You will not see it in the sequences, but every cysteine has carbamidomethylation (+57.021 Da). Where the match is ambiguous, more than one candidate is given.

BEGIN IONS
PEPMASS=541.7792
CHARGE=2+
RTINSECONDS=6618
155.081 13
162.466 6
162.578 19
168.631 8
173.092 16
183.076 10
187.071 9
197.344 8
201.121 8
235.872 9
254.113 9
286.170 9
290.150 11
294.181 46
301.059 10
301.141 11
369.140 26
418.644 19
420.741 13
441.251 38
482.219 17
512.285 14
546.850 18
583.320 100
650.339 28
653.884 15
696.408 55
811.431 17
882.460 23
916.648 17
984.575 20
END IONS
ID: EAADIAAFFK (99%)
Modifications: none
Precursor mass error: -0.5 ppm
Explained intensity: 63%
Bonds covered: 7 of 9
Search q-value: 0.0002
From protein: non-specific serine/threonine protein kinase (triob, A0A6P6R2U9)
Position in protein: 12-21
Precursor neutral mass: 1081.544 Da
Annotated peaks: 583.320: y5 | 696.408: y6 | 294.181: y2 | 441.251: y3 | 369.140: b4-H2O | 882.460: y8 | 482.219: b5-H2O | 811.431: y7 | 173.092: a2 | 512.285: y4 | 290.150: internal AAF | 183.076: b2-H2O | 187.071: internal AD | 254.113: b3-H2O

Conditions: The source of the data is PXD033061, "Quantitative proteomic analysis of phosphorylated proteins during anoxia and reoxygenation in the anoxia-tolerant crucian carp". The sample analysed here came from Carassius carassius. The sample: material: brain; extract: phosphopeptides (TiO2 enrichment). The digestion used trypsin. Run on Q Exactive.